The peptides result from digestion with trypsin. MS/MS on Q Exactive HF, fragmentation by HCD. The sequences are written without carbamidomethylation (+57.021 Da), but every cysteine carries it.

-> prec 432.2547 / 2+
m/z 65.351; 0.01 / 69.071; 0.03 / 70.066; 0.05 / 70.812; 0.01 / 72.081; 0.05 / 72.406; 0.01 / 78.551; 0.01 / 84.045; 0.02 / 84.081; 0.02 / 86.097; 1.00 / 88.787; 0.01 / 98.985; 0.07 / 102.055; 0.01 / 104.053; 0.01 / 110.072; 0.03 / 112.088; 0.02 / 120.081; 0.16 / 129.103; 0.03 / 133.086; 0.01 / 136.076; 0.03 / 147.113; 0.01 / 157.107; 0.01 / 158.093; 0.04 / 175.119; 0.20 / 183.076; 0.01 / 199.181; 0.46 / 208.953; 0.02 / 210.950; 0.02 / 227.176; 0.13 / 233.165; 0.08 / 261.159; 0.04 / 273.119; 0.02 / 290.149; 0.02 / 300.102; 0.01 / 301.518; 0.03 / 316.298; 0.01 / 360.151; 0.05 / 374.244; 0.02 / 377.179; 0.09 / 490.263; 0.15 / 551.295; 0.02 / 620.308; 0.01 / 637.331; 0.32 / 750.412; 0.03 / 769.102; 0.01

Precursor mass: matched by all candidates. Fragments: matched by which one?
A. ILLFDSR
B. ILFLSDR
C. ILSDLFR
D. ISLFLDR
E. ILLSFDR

B

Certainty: 99%
Fragment annotation: 175.119: y1; 290.149: y2; 377.179: y3; 490.263: y4; 637.331: y5; 750.412: y6; 227.176: b2; 374.244: b3; 157.107: y1-H2O; 158.093: y1-NH3; 273.119: y2-NH3; 360.151: y3-NH3; 620.308: y5-NH3; 199.181: a2; 233.165: internal LF-CO; 261.159: internal LF; 86.097: imm. L/I; 112.088: imm. R-NH3; 120.081: imm. F